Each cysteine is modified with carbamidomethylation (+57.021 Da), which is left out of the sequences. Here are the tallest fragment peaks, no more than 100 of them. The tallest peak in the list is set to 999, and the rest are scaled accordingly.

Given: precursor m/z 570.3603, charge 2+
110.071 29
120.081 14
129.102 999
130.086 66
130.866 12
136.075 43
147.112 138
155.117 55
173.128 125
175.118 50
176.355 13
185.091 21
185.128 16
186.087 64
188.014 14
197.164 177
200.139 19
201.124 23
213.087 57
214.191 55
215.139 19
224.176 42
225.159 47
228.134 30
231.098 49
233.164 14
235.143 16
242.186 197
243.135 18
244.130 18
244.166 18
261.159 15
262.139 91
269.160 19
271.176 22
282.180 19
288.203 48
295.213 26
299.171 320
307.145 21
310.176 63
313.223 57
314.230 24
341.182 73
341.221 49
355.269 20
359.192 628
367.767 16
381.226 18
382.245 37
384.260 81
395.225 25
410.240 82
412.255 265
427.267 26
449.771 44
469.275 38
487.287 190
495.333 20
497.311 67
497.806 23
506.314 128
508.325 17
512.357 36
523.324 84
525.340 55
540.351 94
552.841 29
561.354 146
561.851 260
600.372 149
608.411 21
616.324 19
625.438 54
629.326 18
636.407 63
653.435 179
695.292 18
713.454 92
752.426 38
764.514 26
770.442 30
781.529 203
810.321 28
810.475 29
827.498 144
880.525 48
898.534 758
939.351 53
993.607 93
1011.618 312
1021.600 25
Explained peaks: y1 +K = 147.11, y2 +D = 262.14, y3 +P = 359.19, y4 +K = 487.29, y5 +L = 600.37, y6 +L = 713.45, y7 +N = 827.50, y8 +A = 898.53, y8^2+ = 449.77, y9 +I = 1011.62, y9^2+ = 506.31, b2 +KI = 242.19, b3 +A = 313.22, b4 +N = 427.27, b5 +L = 540.35, b6 +L = 653.44, b7 +K = 781.53, b9 +PD = 993.61, b9^2+ = 497.31, y1-18 = 129.10, y1-17 = 130.09, y2-18 = 244.13, y3-18 = 341.18, y4-18 = 469.28, y7-17 = 810.48, y8-18 = 880.53, b2-18 = 224.18, b2-17 = 225.16, b3-18 = 295.21, b4-17 = 410.24, b5-17 = 523.32, b6-17 = 636.41, a2 = 214.19, a5 = 512.36, a6 = 625.44, precursor-18^2+ = 561.35, precursor-17^2+ = 561.85, internal PD-28 = 185.09, internal IA = 185.13, internal AN = 186.09, internal NL-28 = 200.14, internal PD = 213.09, internal NL = 228.13, internal IAN = 299.17, internal NLL = 341.22, internal LLK = 355.27, internal IANL = 412.26
Candidates, best first: {"KIANLLKPDK": "high, 99%"}
Formula: C52H94N14O14
Theoretical neutral mass: 1138.7074 Da
Bond coverage: 9 of 9
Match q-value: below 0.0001
From protein: Retinol-binding protein 1 (RBP1, P09455)
Taxon: Homo sapiens
Measured neutral mass: 1138.706 Da

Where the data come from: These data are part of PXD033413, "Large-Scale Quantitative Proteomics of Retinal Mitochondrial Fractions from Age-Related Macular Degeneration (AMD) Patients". The sample under study is from Homo sapiens. The sample: material: retinal pigment epithelium, organelle-enriched fraction; clinical group: no AMD (Minnesota Grading System stage 1). Cleaved with trypsin. Recorded on Orbitrap Fusion Lumos.